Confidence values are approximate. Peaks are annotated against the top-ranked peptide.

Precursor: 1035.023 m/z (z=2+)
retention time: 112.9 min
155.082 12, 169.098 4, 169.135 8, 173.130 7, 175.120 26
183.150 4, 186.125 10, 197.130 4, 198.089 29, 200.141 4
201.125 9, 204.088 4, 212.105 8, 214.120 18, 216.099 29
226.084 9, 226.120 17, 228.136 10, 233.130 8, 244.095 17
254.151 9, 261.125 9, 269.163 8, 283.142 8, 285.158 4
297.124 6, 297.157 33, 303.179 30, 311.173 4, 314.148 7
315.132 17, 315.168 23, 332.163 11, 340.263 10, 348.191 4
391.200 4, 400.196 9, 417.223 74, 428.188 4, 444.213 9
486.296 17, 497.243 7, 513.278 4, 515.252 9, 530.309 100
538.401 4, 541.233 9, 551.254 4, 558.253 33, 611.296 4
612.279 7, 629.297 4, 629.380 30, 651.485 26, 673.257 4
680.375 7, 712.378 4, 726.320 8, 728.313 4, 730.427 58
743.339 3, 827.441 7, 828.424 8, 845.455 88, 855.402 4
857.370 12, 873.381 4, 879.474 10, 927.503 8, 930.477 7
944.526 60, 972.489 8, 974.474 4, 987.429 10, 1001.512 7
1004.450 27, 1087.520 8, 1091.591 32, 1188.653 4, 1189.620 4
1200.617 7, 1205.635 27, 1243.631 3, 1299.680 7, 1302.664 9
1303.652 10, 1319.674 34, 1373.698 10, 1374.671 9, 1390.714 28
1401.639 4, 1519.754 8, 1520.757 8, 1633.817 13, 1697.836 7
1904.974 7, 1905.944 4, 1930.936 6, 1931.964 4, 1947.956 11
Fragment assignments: 486.30 -> y4 | 972.49 -> y7 +YWH | 1087.52 -> y8 +D | 1200.62 -> y9 +L | 1299.68 -> y10 +V | 1697.84 -> y13 +PDW | 214.12 -> b2 +NV | 285.16 -> b3 +A | 186.13 -> a2
Peptide call: NVASPDWVLDYWHPLEK 0.90
Calculated mass: 2068.0054 Da | Share of listed intensity explained: 6% | Backbone bonds with an ion: 8 of 16 | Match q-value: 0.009 | Protein match: NADH dehydrogenase [ubiquinone] 1 beta subcomplex subunit 9 (A0A4D5RM70) | Protein positions: 93-109 | Taxon: Ixodes scapularis | Precursor neutral mass: 2068.031 Da | Stretches of unproven order: N1-V2, P5-W7, Y11-H13, P14-K17

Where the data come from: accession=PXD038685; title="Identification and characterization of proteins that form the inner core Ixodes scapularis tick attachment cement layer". Species in the dataset: Ixodes scapularis and Oryctolagus cuniculus. Sample conditions: extract: urea protein extract, trypsin digest. Protein cleavage by trypsin. Spectra were acquired on Q Exactive HF.